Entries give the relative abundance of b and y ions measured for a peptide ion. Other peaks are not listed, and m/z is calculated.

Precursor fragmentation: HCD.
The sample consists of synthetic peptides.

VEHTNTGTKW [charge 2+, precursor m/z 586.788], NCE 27
(205.097, 0.169) y1
(229.118, 0.119) b2
(333.192, 0.156) y2
(366.177, 0.199) b3
(420.696, 0.008) b8(2+)
(434.240, 0.030) y3
(467.225, 0.098) b4
(472.733, 1.000) y8(2+)
(484.743, 0.114) b9(2+)
(491.261, 0.043) y4
(537.254, 0.229) y9(2+)
(581.268, 0.054) b5
(592.309, 0.057) y5
(682.315, 0.072) b6
(706.352, 0.105) y6
(739.337, 0.072) b7
(807.400, 0.303) y7
(840.385, 0.334) b8
(944.458, 0.226) y8
(968.480, 0.146) b9
(1073.501, 0.026) y9

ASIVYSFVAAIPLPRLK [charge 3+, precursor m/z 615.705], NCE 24
(147.113, 0.003) y1
(159.076, 0.062) b2
(272.160, 0.135) b3
(362.247, 0.061) y6(2+)
(371.229, 0.134) b4
(418.789, 0.008) y7(2+)
(454.308, 0.009) y8(2+)
(489.827, 0.014) y9(2+)
(513.351, 0.041) y4
(534.292, 0.019) b5
(539.361, 0.025) y10(2+)
(612.895, 0.061) y11(2+)
(621.324, 0.011) b6
(626.435, 0.006) y5
(656.411, 0.247) y12(2+)
(723.488, 0.388) y6
(737.943, 1.000) y13(2+)
(768.393, 0.004) b7
(787.477, 0.775) y14(2+)
(836.572, 0.035) y7
(844.019, 0.184) y15(2+)
(867.461, 0.006) b8
(887.535, 0.041) y16(2+)
(907.609, 0.032) y8
(938.498, 0.011) b9
(978.646, 0.036) y9
(1009.535, 0.020) b10
(1077.714, 0.008) y10
(1122.619, 0.003) b11
(1224.783, 0.002) y11

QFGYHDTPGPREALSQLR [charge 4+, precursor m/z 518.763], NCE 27
(175.119, 0.048) y1
(252.150, 0.042) y4(2+)
(288.203, 0.089) y2
(374.656, 0.015) b6(2+)
(408.567, 0.165) y11(3+)
(416.262, 0.100) y3
(503.294, 0.263) y4
(526.278, 0.157) y14(3+)
(535.309, 0.104) y9(2+)
(563.820, 0.185) y10(2+)
(580.632, 0.053) y15(3+)
(599.639, 0.449) y16(3+)
(612.346, 1.000) y11(2+)
(648.662, 0.200) y17(3+)
(662.870, 0.236) y12(2+)
(788.913, 0.051) y14(2+)

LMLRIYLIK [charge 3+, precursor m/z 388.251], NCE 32
(147.113, 0.941) y1
(245.132, 0.071) b2
(257.662, 0.026) b4(2+)
(260.197, 0.264) y2
(373.281, 0.057) y3
(459.810, 0.224) y7(2+)
(514.317, 0.128) b4
(525.331, 0.271) y8(2+)
(536.344, 0.042) y4
(627.401, 0.032) b5
(790.464, 1.000) b6
(903.548, 0.214) b7
(918.614, 0.024) y7

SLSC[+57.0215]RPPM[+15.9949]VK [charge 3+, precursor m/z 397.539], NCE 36
(147.113, 1.000) y1
(201.123, 0.284) b2
(246.181, 0.327) y2
(393.217, 0.031) y3
(452.231, 0.090) y7(2+)
(490.269, 0.131) y4
(495.747, 0.337) y8(2+)
(587.322, 0.215) y5
(798.393, 0.124) b7

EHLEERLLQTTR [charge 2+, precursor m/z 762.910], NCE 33
(175.119, 0.305) y1
(267.109, 0.448) b2
(276.167, 0.053) y2
(377.214, 0.066) y3
(380.193, 0.189) b3
(444.275, 0.101) y7(2+)
(505.273, 0.061) y4
(508.796, 0.274) y8(2+)
(510.777, 0.009) b8(2+)
(573.317, 0.033) y9(2+)
(574.807, 0.032) b9(2+)
(618.357, 0.089) y5
(625.330, 0.032) b10(2+)
(629.859, 0.097) y10(2+)
(638.278, 0.052) b5
(698.389, 1.000) y11(2+)
(731.441, 0.197) y6
(794.379, 0.060) b6
(887.542, 0.060) y7
(907.463, 0.021) b7
(1016.585, 0.056) y8
(1020.547, 0.043) b8
(1148.606, 0.058) b9
(1249.654, 0.043) b10
(1350.701, 0.067) b11

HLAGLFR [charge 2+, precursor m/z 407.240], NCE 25
(175.119, 0.056) y1
(251.150, 0.493) b2
(322.187, 0.034) y2
(338.711, 0.002) y6(2+)
(379.209, 0.006) b4
(435.271, 0.007) y3
(492.293, 0.143) y4
(563.330, 1.000) y5
(639.361, 0.014) b6
(676.414, 0.459) y6

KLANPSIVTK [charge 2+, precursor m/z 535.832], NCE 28
(147.113, 0.207) y1
(242.186, 0.127) b2
(248.160, 0.457) y2
(306.179, 0.012) b6(2+)
(313.223, 0.080) b3
(347.229, 0.160) y3
(362.721, 0.013) b7(2+)
(427.266, 0.050) b4
(460.313, 0.032) y4
(462.779, 0.038) b9(2+)
(471.785, 0.008) y9(2+)
(524.319, 0.011) b5
(547.345, 0.026) y5
(611.351, 0.047) b6
(644.398, 0.587) y6
(724.435, 0.231) b7
(758.441, 0.260) y7
(823.504, 0.363) b8
(829.478, 1.000) y8
(924.551, 0.159) b9
(942.562, 0.640) y9